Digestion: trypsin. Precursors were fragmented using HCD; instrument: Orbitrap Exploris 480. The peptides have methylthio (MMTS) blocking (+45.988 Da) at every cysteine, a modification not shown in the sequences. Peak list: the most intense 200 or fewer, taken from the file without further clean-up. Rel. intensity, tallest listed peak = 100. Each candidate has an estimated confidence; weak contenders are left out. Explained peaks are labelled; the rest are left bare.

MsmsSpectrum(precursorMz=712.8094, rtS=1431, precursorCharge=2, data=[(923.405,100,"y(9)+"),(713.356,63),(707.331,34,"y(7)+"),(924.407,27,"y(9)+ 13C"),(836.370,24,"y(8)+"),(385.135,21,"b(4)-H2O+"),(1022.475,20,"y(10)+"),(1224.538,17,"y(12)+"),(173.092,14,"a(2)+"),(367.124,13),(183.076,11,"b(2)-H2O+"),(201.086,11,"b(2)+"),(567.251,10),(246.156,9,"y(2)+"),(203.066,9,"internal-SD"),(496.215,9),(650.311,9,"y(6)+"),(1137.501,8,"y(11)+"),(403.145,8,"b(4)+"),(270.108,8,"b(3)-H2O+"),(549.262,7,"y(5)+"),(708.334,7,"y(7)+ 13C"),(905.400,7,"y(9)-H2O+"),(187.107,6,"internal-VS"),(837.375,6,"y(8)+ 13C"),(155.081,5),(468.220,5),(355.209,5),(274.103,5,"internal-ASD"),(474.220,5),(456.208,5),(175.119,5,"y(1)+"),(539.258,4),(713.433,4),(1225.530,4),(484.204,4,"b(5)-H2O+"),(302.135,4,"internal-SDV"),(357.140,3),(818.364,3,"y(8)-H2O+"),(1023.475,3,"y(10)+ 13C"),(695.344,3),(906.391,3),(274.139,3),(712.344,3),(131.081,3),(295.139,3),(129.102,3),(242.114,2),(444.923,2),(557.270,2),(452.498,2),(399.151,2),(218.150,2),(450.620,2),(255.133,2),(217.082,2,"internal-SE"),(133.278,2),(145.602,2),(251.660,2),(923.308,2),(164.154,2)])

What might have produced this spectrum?
  EASDVSEGTSSEAR	confident